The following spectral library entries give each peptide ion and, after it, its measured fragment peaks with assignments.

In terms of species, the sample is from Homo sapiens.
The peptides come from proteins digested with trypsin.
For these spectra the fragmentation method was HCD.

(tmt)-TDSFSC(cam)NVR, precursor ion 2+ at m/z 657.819
- MZ=1160.513|INT=41.6
- MZ=1157.505|INT=98.7
- MZ=1156.506|INT=22.3
- MZ=1142.491|INT=10.4
- MZ=1140.490|INT=17.6
- MZ=1139.489|INT=10.9
- MZ=1113.479|INT=4.6
- MZ=1085.469|INT=23.4
- MZ=1041.451|INT=39.8 b7
- MZ=1023.440|INT=4.9 b7-H2O
- MZ=1013.456|INT=14.0 a7
- MZ=984.420|INT=25.7 y8
- MZ=967.391|INT=5.7 y8-NH3
- MZ=927.408|INT=22.1 b6
- MZ=909.398|INT=6.0 b6-H2O
- MZ=899.414|INT=17.4 a6
- MZ=869.394|INT=100.0 y7
- MZ=851.384|INT=7.4 y7-H2O
- MZ=836.397|INT=14.6
- MZ=782.361|INT=11.3 y6
- MZ=767.377|INT=39.6 b5
- MZ=749.367|INT=20.5 b5-H2O
- MZ=739.384|INT=10.7 a5
- MZ=680.346|INT=40.7 b4
- MZ=662.336|INT=5.1 b4-H2O
- MZ=652.350|INT=17.7 a4
- MZ=648.814|INT=14.1 precursor-H2O^2
- MZ=642.813|INT=5.0
- MZ=635.805|INT=9.7
- MZ=635.294|INT=11.6 y5
- MZ=612.314|INT=7.8
- MZ=548.260|INT=7.5 y4
- MZ=533.278|INT=37.2 b3
- MZ=531.234|INT=5.3 y4-NH3
- MZ=515.266|INT=4.6 b3-H2O
- MZ=446.245|INT=47.5 b2
- MZ=388.230|INT=7.2 y3
- MZ=376.277|INT=5.0
- MZ=374.261|INT=5.1
- MZ=371.204|INT=12.5 y3-NH3
- MZ=362.113|INT=6.3 int SC(cam)N
- MZ=331.218|INT=14.1 b1
- MZ=303.223|INT=10.9 a1
- MZ=275.081|INT=10.3 int C(cam)N
- MZ=274.188|INT=12.2 y2
- MZ=257.161|INT=9.4 y2-NH3
- MZ=248.070|INT=7.8 int SC(cam)
- MZ=230.170|INT=61.8 intact tag
- MZ=214.119|INT=6.1 int NV
- MZ=188.160|INT=11.3
- MZ=186.153|INT=5.6
- MZ=186.124|INT=8.0 int NV-CO
- MZ=175.156|INT=6.4
- MZ=175.119|INT=75.6 y1
- MZ=173.150|INT=5.9
- MZ=158.092|INT=17.6 y1-NH3
- MZ=142.097|INT=6.6
- MZ=136.076|INT=5.0
- MZ=133.043|INT=30.9 immonium C(cam)
- MZ=120.081|INT=28.5 immonium F
- MZ=116.071|INT=8.2
- MZ=115.087|INT=6.6
- MZ=112.087|INT=11.6 immonium R-NH3
- MZ=110.071|INT=5.3
Match confidence: confident

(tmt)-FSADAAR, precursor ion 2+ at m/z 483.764
- MZ=809.395|INT=63.3
- MZ=808.396|INT=24.4
- MZ=794.383|INT=8.8
- MZ=792.400|INT=12.0
- MZ=791.372|INT=8.3
- MZ=764.416|INT=7.9
- MZ=737.359|INT=18.2
- MZ=721.373|INT=24.0 b5
- MZ=693.379|INT=4.0 a5
- MZ=692.385|INT=4.4
- MZ=691.367|INT=8.3
- MZ=679.325|INT=23.3
- MZ=664.386|INT=7.8
- MZ=650.335|INT=83.1 b4
- MZ=622.331|INT=39.3
- MZ=590.290|INT=10.7 y6
- MZ=578.353|INT=4.2
- MZ=565.281|INT=11.5
- MZ=562.330|INT=5.2
- MZ=537.287|INT=6.6
- MZ=535.308|INT=9.5 b3
- MZ=529.318|INT=10.9
- MZ=509.247|INT=8.4
- MZ=474.761|INT=5.3 precursor-H2O^2
- MZ=464.271|INT=9.8 b2
- MZ=458.282|INT=7.0
- MZ=448.244|INT=5.2
- MZ=433.297|INT=6.1
- MZ=402.219|INT=9.6
- MZ=385.219|INT=5.1
- MZ=377.239|INT=11.3 b1
- MZ=376.276|INT=9.8
- MZ=359.691|INT=3.8
- MZ=349.245|INT=5.9 a1
- MZ=345.197|INT=28.8
- MZ=317.193|INT=57.7 y3
- MZ=300.168|INT=6.1 y3-NH3
- MZ=288.203|INT=4.1
- MZ=276.167|INT=18.1
- MZ=274.103|INT=5.5 int SAD
- MZ=273.213|INT=9.4
- MZ=271.176|INT=3.8
- MZ=248.181|INT=17.3
- MZ=246.156|INT=3.9 y2
- MZ=230.170|INT=53.5 intact tag
- MZ=229.130|INT=10.9 y2-NH3
- MZ=212.103|INT=4.0
- MZ=188.160|INT=9.8
- MZ=187.071|INT=3.8 int AD
- MZ=175.119|INT=100.0 y1
- MZ=173.149|INT=4.1
- MZ=172.108|INT=4.6
- MZ=158.092|INT=39.7 y1-NH3
- MZ=157.109|INT=4.1 y1-H2O
- MZ=147.113|INT=4.7
- MZ=143.081|INT=4.5 int AA
- MZ=136.076|INT=26.1
- MZ=120.081|INT=9.7 immonium F
- MZ=116.071|INT=17.8
- MZ=115.087|INT=12.5 int AA-CO
- MZ=114.066|INT=5.0
- MZ=113.071|INT=4.7
- MZ=112.087|INT=16.7 immonium R-NH3
- MZ=110.071|INT=9.5
Match confidence: confident

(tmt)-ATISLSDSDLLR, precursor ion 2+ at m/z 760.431
- MZ=1364.737|INT=36.5
- MZ=1362.728|INT=67.2
- MZ=1361.729|INT=21.7
- MZ=1347.719|INT=7.1
- MZ=1344.710|INT=11.1
- MZ=1290.691|INT=21.2
- MZ=1232.656|INT=13.8 b10
- MZ=1219.653|INT=30.9 y11
- MZ=1119.573|INT=88.0 b9
- MZ=1118.605|INT=17.8 y10
- MZ=1101.564|INT=9.4 b9-H2O
- MZ=1005.521|INT=36.4 y9
- MZ=1004.546|INT=5.1 b8
- MZ=918.489|INT=11.5 y8
- MZ=917.514|INT=38.1 b7
- MZ=805.405|INT=13.3 y7
- MZ=802.488|INT=13.9 b6
- MZ=751.426|INT=16.3 precursor-H2O^2
- MZ=738.420|INT=6.9
- MZ=718.381|INT=5.9
- MZ=715.456|INT=25.5 b5
- MZ=697.445|INT=9.0 b5-H2O
- MZ=687.461|INT=6.3 a5
- MZ=603.346|INT=80.3 y5
- MZ=602.372|INT=41.1 b4
- MZ=585.338|INT=4.4 y5-H2O
- MZ=584.361|INT=12.2 b4-H2O
- MZ=530.255|INT=4.9
- MZ=518.210|INT=4.5
- MZ=515.339|INT=27.8 b3
- MZ=499.288|INT=4.8 y4-NH3
- MZ=487.344|INT=14.3 a3
- MZ=405.125|INT=8.2 int SDSD
- MZ=402.255|INT=47.9 b2
- MZ=401.287|INT=90.3 y3
- MZ=387.114|INT=4.7
- MZ=384.260|INT=6.0 y3-NH3
- MZ=374.260|INT=11.5 a2
- MZ=358.230|INT=9.2
- MZ=316.150|INT=7.8 int LSD
- MZ=301.207|INT=41.9 b1
- MZ=288.203|INT=10.0 y2
- MZ=273.212|INT=28.4 a1
- MZ=271.177|INT=16.7 y2-NH3
- MZ=248.181|INT=8.1
- MZ=230.170|INT=82.2 intact tag
- MZ=227.175|INT=5.3 int LL
- MZ=226.119|INT=4.7
- MZ=203.066|INT=7.9 int SD
- MZ=201.124|INT=8.2 int IS
- MZ=199.180|INT=7.6 int LL-CO
- MZ=188.160|INT=8.8
- MZ=175.119|INT=100.0 y1
- MZ=159.092|INT=4.9
- MZ=158.092|INT=17.8 y1-NH3
- MZ=156.113|INT=6.0
- MZ=156.077|INT=10.2
- MZ=143.118|INT=4.9
- MZ=136.076|INT=6.8
- MZ=120.081|INT=6.0
- MZ=116.071|INT=5.9
- MZ=115.087|INT=6.2
- MZ=112.087|INT=8.2 immonium R-NH3
- MZ=110.071|INT=10.1
Match confidence: confident